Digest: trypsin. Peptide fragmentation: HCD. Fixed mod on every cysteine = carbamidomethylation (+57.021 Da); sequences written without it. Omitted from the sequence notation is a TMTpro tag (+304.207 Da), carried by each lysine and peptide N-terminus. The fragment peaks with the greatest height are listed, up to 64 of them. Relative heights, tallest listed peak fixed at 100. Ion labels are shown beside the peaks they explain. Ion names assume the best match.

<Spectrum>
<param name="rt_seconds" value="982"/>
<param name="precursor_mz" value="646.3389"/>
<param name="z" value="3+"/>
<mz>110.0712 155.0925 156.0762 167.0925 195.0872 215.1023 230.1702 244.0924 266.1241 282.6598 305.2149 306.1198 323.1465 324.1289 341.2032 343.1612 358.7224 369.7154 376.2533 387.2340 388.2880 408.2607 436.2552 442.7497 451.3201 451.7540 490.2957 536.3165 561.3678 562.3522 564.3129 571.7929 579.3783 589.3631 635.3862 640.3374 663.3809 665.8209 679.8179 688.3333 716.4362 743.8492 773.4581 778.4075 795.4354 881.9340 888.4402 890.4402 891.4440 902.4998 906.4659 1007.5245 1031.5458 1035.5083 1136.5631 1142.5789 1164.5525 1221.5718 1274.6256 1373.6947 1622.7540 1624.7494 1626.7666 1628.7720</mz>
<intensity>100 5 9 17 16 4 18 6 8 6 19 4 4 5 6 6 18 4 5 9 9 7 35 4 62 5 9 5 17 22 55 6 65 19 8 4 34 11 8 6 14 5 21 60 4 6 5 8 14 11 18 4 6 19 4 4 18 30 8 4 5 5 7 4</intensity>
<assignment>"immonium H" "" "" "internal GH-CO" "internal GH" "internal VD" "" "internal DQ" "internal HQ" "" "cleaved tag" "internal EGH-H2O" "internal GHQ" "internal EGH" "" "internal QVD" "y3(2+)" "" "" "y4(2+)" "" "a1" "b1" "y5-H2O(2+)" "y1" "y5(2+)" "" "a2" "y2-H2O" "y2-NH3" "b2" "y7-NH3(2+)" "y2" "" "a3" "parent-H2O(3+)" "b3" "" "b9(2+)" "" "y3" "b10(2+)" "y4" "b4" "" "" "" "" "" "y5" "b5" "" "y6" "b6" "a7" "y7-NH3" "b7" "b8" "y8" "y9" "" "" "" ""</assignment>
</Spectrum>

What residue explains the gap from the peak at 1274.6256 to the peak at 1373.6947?
A residue mass of 99.0684, that of valine (V), matches the observed gap of 99.0691.

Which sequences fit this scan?
MQVDQEEGHQK
Estimated probability: 0.99

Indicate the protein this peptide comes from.
Heat shock 70 kDa protein 4L (HSPA4L, O95757), residues 529 to 539.

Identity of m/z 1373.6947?
m/z: 1373.6947 | Ion: y9 | Description: the last 9 residues (VDQEEGHQK), charge 1+

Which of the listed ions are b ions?
b1, b2, b3, b4, b5, b6, b7, b8, b9 and b10.